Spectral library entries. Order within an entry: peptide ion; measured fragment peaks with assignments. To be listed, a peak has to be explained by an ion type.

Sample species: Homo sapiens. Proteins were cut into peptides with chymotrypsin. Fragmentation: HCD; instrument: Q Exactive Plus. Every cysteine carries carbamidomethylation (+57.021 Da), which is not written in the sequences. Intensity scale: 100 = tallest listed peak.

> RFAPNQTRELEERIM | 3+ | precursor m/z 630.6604
104.053|13[imm. M] 112.087|9[imm. R-NH3] 120.081|12[imm. F] 150.058|21[y1] 263.143|9[y2] 375.214|24[b3]
419.243|18[y3] 486.262|10[b8²⁺] 548.285|47[y4] 550.781|11[b9²⁺] 586.309|13[b5] 624.985|100[precursor-NH3³⁺]
671.847|66[b11²⁺] 677.329|14[y5] 714.363|12[b6] 736.368|23[b12²⁺] 758.378|14[y12²⁺] 790.410|17[y6]
793.902|24[y13²⁺] 805.905|37[b13-NH3²⁺] 867.434|37[y14²⁺] 919.454|17[y7] 1058.528|8[y8-NH3]
ID confidence: confident